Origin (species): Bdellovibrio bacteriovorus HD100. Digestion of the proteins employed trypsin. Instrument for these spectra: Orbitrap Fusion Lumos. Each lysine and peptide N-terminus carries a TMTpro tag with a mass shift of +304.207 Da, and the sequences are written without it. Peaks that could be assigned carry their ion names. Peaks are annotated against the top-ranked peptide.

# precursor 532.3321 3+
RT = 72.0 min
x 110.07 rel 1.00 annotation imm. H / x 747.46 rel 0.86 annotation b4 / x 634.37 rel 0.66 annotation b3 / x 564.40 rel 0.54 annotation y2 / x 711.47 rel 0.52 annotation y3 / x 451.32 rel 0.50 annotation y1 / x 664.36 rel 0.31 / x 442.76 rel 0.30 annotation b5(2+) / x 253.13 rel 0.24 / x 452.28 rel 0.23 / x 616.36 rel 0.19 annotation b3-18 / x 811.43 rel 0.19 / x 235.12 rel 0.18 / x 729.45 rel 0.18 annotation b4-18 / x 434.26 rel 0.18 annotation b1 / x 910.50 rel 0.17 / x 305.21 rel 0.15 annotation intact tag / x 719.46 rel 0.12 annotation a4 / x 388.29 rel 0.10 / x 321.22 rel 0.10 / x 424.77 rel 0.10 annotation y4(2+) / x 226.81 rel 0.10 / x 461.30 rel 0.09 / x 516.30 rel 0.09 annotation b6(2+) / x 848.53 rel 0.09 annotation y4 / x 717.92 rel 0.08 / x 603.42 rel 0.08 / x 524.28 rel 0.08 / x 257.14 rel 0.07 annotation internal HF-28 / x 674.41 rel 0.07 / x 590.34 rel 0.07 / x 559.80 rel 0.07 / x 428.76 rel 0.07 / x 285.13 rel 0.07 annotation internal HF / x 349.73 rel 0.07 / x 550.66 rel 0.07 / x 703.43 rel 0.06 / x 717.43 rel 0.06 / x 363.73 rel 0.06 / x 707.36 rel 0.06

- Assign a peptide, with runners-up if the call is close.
  EVTLHFLK [0.99]

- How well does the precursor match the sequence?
  The calculated m/z equals 532.3319; accordingly, the error equals +0.3 ppm.

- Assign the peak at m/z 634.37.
  The peak at m/z 634.37 comes from b3, that is, the first 3 residues (EVT), charge 1+.

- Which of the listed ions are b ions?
  b1, b3, b4, b5 and b6.

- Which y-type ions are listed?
  y1, y2, y3 and y4.